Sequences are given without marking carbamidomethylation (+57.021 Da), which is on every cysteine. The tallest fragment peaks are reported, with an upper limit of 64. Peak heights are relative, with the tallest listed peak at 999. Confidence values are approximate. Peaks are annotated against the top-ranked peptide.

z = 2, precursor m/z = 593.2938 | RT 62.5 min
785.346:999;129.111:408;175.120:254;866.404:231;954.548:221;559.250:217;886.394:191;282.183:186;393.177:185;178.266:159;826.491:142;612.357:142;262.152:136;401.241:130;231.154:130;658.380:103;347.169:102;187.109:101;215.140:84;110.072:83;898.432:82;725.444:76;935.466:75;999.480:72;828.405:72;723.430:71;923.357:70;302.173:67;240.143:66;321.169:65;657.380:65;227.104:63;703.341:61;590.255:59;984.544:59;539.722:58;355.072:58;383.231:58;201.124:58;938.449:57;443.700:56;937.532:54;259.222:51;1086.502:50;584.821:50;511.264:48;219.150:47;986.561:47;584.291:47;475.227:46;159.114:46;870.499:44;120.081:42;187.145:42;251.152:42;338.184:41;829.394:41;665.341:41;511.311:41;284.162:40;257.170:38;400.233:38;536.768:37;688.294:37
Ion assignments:
| m/z | ion |
|---|---|
| 175.120 | y1 |
| 347.169 | y3 |
| 559.250 | y5 |
| 688.294 | y6 |
| 785.346 | y7 |
| 393.177 | y7^2 |
| 886.394 | y8 |
| 443.700 | y8^2 |
| 999.480 | y9 |
| 1086.502 | y10 |
| 187.109 | b2 |
| 401.241 | b4 |
| 282.183 | b3-18 |
| 383.231 | b4-18 |
| 159.114 | a2 |
| 584.291 | p-18^2 |
| 187.145 | internal-LT-28 |
| 201.124 | internal-SL |
| 215.140 | internal-LT |
| 227.104 | internal-PE |
| 284.162 | internal-SLT-18 |
| 302.173 | internal-SLT |
Best hit: VSLTPEPN[Deamidated]GDR
Confidence in the match: secure, 98%
Modifications: deamidation on N8
Theoretical neutral mass: 1184.5673 Da
Error: +4.8 ppm
Intensity explained: 47%
Bonds covered: 8 of 10
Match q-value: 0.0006
Protein match: 4-hydroxy-3-methylbut-2-en-1-yl diphosphate synthase (flavodoxin) (ispG, Q2K333)
Position in protein: 268-278
Observed mass: 1184.573 Da
Order not shown by the fragments: P7-N8, G9-D10

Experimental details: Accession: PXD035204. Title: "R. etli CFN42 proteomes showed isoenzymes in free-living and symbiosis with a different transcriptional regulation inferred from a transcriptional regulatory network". Sample source (organism): Rhizobium etli CFN 42. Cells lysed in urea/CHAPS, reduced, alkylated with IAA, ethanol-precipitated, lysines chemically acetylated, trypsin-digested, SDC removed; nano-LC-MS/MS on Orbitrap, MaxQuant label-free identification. The sample: strain: CFN42; material: bacteroids from root nodules; setting: symbiosis with Phaseolus vulgaris; time: 18 days post-inoculation. Cleavage enzyme: trypsin. Mass spectrometer: LTQ. Fragmentation method: HCD.